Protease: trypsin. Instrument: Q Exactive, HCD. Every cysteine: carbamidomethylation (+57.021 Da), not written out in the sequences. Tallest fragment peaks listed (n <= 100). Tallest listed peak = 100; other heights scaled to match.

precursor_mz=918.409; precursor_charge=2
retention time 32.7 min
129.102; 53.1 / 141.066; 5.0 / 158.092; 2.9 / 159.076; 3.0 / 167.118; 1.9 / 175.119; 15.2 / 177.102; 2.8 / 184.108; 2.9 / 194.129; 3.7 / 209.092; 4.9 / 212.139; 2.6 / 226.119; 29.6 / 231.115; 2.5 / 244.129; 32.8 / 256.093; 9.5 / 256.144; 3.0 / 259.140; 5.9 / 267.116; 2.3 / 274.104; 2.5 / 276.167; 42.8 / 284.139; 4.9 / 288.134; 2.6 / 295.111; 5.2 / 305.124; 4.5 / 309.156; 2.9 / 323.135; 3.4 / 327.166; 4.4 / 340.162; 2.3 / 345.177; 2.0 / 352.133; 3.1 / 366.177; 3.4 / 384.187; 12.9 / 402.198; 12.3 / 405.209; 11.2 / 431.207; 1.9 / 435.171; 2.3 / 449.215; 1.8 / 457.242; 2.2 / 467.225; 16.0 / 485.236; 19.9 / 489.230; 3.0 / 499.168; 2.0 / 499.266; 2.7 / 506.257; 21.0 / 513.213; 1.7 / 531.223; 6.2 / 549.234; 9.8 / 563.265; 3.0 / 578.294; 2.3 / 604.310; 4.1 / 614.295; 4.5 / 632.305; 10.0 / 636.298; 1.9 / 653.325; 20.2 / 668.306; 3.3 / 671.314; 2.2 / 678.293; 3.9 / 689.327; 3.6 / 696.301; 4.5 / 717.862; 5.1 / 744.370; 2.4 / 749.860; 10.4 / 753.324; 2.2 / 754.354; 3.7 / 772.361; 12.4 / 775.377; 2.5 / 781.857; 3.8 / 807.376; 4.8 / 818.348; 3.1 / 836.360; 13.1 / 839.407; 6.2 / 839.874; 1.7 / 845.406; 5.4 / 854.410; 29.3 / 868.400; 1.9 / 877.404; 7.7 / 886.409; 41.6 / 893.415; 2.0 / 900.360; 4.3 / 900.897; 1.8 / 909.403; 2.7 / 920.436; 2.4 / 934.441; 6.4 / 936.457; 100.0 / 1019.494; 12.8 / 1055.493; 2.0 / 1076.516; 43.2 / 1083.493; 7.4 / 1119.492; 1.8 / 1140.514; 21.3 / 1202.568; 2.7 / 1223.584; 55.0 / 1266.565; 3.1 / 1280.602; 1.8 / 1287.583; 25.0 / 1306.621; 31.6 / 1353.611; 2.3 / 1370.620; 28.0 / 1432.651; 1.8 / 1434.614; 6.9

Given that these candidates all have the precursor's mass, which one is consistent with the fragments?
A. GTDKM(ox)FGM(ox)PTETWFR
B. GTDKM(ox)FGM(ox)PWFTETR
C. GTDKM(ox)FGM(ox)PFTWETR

B, GTDKM(ox)FGM(ox)PWFTETR.

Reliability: secure, 99%
Assigned peaks:
- y(1), 175.119
- y(2), 276.167
- y(3), 405.209
- y(4), 506.257
- y(5), 653.325
- y(6), 839.407
- y(7), 936.457
- y(8), 1083.493
- y(9), 1140.514
- y(10), 1287.583
- y(11), 1434.614
- y(12)(2+), 781.857
- b(2), 159.076
- b(3), 274.104
- b(4), 402.198
- b(5), 549.234
- b(6), 696.301
- b(7), 753.324
- b(8), 900.360
- y(1)-NH3, 158.092
- y(2)-NH3, 259.140
- y(4)-NH3, 489.230
- y(5)-NH3, 636.298
- y(8)-CH4SO, 1019.494
- y(9)-CH4SO, 1076.516
- y(10)-CH4SO, 1223.584
- y(11)-CH4SO, 1370.620
- y(12)-CH4SO(2+), 749.860
- b(2)-H2O, 141.066
- b(3)-H2O, 256.093
- b(4)-H2O, 384.187
- b(5)-CH4SO, 485.236
- b(5)-H2O, 531.223
- b(6)-CH4SO, 632.305
- b(6)-H2O, 678.293
- b(7)-CH4SO, 689.327
- b(8)-CH4SO, 836.360
- b(10)-CH4SO, 1119.492
- b(11)-CH4SO, 1266.565
- a(6), 668.306
- prec-CH4SO(2+), 886.409
- prec-H2O(2+), 909.403
- internal-TDK-H2O, 327.166
- internal-TDK, 345.177
- internal-M(ox)FG, 352.133
- internal-PWF, 431.207
- internal-M(ox)FGM(ox), 499.168